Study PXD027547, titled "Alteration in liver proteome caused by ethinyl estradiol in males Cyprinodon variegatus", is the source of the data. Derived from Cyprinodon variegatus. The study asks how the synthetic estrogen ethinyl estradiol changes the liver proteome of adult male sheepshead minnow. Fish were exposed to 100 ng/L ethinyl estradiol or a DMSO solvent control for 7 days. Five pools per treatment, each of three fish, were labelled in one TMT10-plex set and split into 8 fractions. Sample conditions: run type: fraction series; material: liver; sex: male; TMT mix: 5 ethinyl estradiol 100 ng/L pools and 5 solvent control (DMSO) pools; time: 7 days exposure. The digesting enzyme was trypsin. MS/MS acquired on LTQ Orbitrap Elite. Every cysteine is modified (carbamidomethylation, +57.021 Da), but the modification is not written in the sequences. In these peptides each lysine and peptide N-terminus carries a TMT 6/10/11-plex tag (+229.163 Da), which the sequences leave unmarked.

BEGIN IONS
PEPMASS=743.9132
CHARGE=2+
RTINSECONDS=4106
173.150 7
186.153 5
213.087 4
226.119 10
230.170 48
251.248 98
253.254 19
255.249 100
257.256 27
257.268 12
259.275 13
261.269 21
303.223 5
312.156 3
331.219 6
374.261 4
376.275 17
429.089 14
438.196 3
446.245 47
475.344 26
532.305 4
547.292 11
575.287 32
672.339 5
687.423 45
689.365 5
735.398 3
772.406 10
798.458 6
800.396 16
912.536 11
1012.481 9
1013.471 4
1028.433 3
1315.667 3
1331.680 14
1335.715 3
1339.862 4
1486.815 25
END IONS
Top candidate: TDEPQPDVK, almost certain, 99%
Theoretical neutral mass: 1485.8081 Da | Mass error: +2.5 ppm | Backbone bonds with an ion: 7 of 8 | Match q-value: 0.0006 | Measured neutral mass: 1485.812 Da | Residues whose order the peaks leave open: P6-D7
Peak identities: 376.28 y1+ | 475.34 y2+ | 687.42 y4+ | 912.54 y6+ | 331.22 b1+ | 446.25 b2+ | 575.29 b3+ | 672.34 b4+ | 800.40 b5+ | 1012.48 b7+ | 798.46 y5-NH3+ | 303.22 a1+ | 547.29 a3+ | 772.41 a5+ | 735.40 p-NH3++ | 1486.82 p+ | 312.16 int PDV | 438.20 int PQPD | 230.17 intact tag